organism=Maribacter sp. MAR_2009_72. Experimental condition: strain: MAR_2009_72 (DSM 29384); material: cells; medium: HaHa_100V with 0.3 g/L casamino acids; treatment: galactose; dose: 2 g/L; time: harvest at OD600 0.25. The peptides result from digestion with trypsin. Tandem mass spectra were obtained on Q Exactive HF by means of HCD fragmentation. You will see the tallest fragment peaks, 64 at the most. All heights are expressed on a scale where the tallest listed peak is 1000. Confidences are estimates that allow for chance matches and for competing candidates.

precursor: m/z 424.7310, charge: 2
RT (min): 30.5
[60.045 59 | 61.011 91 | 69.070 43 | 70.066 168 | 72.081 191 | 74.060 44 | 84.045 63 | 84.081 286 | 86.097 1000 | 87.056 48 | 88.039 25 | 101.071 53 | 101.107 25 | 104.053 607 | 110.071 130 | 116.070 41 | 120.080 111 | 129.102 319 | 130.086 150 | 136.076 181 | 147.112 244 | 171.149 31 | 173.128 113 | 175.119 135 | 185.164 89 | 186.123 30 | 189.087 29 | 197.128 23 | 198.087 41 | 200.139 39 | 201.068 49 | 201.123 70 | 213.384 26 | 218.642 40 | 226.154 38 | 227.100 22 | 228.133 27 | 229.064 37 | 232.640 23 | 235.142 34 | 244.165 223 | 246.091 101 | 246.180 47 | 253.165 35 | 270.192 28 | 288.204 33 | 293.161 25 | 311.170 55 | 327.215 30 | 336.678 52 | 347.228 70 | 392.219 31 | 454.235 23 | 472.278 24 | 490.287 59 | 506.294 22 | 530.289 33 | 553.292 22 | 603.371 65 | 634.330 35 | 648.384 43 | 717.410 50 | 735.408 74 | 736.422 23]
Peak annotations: 147.112 [y1] | 246.180 [y2] | 347.228 [y3] | 490.287 [y4] | 603.371 [y5] | 717.410 [y6] | 246.091 [b2] | 129.102 [y1-H2O] | 130.086 [y1-NH3] | 472.278 [y4-H2O] | 229.064 [b2-NH3] | 173.128 [internal TV-CO] | 200.139 [internal NI-CO] | 201.123 [internal TV] | 228.133 [internal NI] | 72.081 [immonium V] | 74.060 [immonium T] | 84.081 [immonium K-NH3] | 86.097 [immonium L/I] | 87.056 [immonium N] | 101.107 [immonium K] | 104.053 [immonium M]
Best match: MNIE[+14.0157]TVK, probable, 90%
Monoisotopic mass: 847.4473 Da; Precursor error: +0.1 ppm; Order taken from the database: none